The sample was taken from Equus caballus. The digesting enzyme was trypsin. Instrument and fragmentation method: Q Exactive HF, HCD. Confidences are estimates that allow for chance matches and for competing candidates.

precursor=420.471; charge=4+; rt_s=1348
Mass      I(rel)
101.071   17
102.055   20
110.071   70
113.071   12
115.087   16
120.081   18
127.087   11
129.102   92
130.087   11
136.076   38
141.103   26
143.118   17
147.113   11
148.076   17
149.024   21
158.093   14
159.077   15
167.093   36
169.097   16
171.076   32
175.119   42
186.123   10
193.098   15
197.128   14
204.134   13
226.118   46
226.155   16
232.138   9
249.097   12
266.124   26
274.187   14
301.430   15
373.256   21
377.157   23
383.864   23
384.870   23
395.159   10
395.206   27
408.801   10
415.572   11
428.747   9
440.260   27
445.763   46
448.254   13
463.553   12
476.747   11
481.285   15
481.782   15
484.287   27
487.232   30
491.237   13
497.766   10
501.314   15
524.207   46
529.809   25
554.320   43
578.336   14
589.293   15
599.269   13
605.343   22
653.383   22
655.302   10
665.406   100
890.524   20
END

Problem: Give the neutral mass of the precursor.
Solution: 1677.855 Da, where the mass equals 4 times (m/z − 1.00728).

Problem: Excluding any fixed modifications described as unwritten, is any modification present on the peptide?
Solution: No modification to report.

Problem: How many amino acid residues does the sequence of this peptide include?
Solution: It has 15 residues.

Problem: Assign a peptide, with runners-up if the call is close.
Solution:
1. HQEEPPAPQPKPAPR | 99%

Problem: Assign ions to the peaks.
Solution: 175.119 -> y1+ +R, 440.260 -> y4+ +PAP, 665.406 -> y6+ +PK, 890.524 -> y8+ +PQ, 445.763 -> y8++, 481.285 -> y9++ +A, 529.809 -> y10++ +P, 578.336 -> y11++ +P, 266.124 -> b2+ +HQ, 524.207 -> b4+ +EE, 158.093 -> y1-NH3+, 249.097 -> b2-NH3+, 377.157 -> b3-H2O+, 101.071 -> imm. Q, 102.055 -> imm. E, 110.071 -> imm. H

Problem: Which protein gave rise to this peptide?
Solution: Tight junction protein 2 (TJP2, A0A3Q2HXA2), residues 493 to 507.